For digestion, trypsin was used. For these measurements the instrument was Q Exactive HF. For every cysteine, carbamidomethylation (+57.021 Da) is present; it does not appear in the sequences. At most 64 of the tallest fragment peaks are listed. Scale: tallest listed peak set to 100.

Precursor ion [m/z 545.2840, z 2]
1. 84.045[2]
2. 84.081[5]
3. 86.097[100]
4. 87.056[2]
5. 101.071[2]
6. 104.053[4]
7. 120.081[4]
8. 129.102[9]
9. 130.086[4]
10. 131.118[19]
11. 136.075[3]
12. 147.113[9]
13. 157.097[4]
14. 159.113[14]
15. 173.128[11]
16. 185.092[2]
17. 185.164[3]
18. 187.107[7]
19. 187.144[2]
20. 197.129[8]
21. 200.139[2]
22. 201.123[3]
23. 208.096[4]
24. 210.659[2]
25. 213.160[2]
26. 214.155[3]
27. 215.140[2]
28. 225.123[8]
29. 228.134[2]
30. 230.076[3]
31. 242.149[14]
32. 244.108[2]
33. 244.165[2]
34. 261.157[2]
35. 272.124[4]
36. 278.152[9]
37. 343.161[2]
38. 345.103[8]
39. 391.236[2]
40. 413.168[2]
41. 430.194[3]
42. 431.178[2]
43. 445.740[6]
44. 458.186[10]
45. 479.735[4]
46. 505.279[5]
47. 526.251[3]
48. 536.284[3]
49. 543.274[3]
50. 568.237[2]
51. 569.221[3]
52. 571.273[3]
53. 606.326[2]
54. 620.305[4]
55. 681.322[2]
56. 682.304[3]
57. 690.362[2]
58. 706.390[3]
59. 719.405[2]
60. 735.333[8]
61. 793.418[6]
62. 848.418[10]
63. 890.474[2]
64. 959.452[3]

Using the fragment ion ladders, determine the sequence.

The precursor at m/z 545.2840, charge 2+, has a neutral mass of 1088.553 Da.

y series, C-terminal residue first, counted from water plus a proton (19.018):
y1 147.113: +128.095 = K
y2 278.152: +131.039 = M
y3 391.236: +113.084 = L/I
y4 505.279: +114.043 = N
y5 620.305: +115.026 = D
y6 735.333: +115.028 = D
y7 848.418: +113.085 = L/I
From the last y ion up to MH+: 241.14 = possibly L/I + Q

What the steps support is [gap 241.14]LDDNLMK; they leave the rest open. Read L as L or I.

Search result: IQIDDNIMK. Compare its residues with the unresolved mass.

IQ weighs 241.143, for the gap of 241.14.
Its calculated mass is 1088.554 Da, and the precursor gives 1088.553.

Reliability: very strong
Fragment annotation:
imm(Q-NH3): 84.045
imm(K-NH3): 84.081
imm(L/I): 86.097
imm(N): 87.056
imm(Q): 101.071
imm(M): 104.053
y1-H2O: 129.102
y1-NH3: 130.086
y1: 147.113
NI-CO internal: 200.139
a2: 214.155
b2-NH3: 225.123
NI internal: 228.134
DN internal: 230.076
b2: 242.149
y2: 278.152
DNI internal: 343.161
DDN internal: 345.103
y3: 391.236
IDDN internal: 458.186
y8-H2O^2: 479.735
y4: 505.279
y5: 620.305
b6-H2O: 681.322
b6-NH3: 682.304
y6: 735.333
y7: 848.418
y8-NH3: 959.452